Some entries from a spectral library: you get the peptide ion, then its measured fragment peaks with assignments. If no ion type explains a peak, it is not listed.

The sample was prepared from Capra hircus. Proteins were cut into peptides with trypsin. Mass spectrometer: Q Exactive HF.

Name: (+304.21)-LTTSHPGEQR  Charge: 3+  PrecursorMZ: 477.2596
101.071 (0.013) immonium Q
110.071 (1.000) immonium H
112.087 (0.024) immonium R-17
155.081 (0.041) PG internal
158.093 (0.026) y1-17
175.119 (0.094) y1
197.104 (0.036) SH-28 internal
225.099 (0.021) SH internal
235.119 (0.013) HP internal
284.125 (0.054) PGE internal
286.150 (0.049) y2-17
293.651 (0.062) y5(2+)
303.178 (0.156) y2
315.130 (0.017) GEQ internal
353.174 (0.018) y6-18(2+)
390.298 (0.029) a1
412.185 (0.039) PGEQ internal
418.292 (0.197) b1
432.220 (0.015) y3
472.215 (0.019) y4-17
489.242 (0.155) y4
501.329 (0.068) b2-18
519.341 (0.050) b2
569.267 (0.075) y5-17
586.294 (0.466) y5
602.378 (0.058) b3-18
620.391 (0.042) b3
679.426 (0.034) a4
689.409 (0.081) b4-18
707.421 (0.039) b4
723.352 (0.021) y6
810.378 (0.021) y7
Probability correct: 99%

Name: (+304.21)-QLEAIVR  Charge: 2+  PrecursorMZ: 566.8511
102.055 (0.170) immonium E
112.087 (0.146) immonium R-17
158.092 (0.199) y1-17
175.119 (1.000) y1
257.161 (0.183) y2-17
274.188 (0.114) y2
314.171 (0.142) LEA internal
433.267 (0.412) b1
458.309 (0.342) y4
546.354 (0.145) b2
569.345 (0.103) y5-18
587.352 (0.219) y5
675.393 (0.284) b3
700.442 (0.481) y6
746.430 (0.398) b4
859.514 (0.104) b5
Probability correct: 95%

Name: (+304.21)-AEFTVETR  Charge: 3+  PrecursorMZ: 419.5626
102.055 (0.453) immonium E
112.087 (0.068) immonium R-17
158.093 (0.242) y1-17
173.128 (0.288) TV-28 internal
175.119 (0.402) y1
183.113 (0.048) TV-18 internal
201.123 (0.123) TV internal
221.129 (0.057) FT-28 internal
229.119 (0.053) VE internal
231.115 (0.118) FT-18 internal
249.125 (0.073) FT internal
259.140 (0.191) y2-17
276.167 (0.760) y2
348.252 (0.102) a1
376.246 (1.000) b1
387.200 (0.118) y3-18
388.185 (0.060) y3-17
405.209 (0.472) y3
477.294 (0.207) a2
504.278 (0.464) y4
505.288 (0.755) b2
587.312 (0.040) y5-18
605.325 (0.387) y5
624.363 (0.072) a3
652.355 (0.087) b3
734.383 (0.073) y6-18
752.393 (0.097) y6
Probability correct: 99%

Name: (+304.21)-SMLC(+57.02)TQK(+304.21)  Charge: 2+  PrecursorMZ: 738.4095
133.043 (0.246) immonium C(cam)
305.210 (0.386) cleaved tag
392.242 (0.836) b1
451.314 (0.598) y1
468.275 (0.256) y5-18(2+)
477.281 (0.129) y5(2+)
495.288 (0.264) a2
505.272 (0.351) b2-18
523.279 (1.000) b2
608.370 (0.227) a3
636.367 (0.609) b3
680.419 (0.312) y3
768.403 (0.241) a4
796.399 (0.288) b4
840.444 (0.195) y4
879.438 (0.155) b5-18
897.432 (0.172) b5
1025.505 (0.318) b6
Probability correct: 99%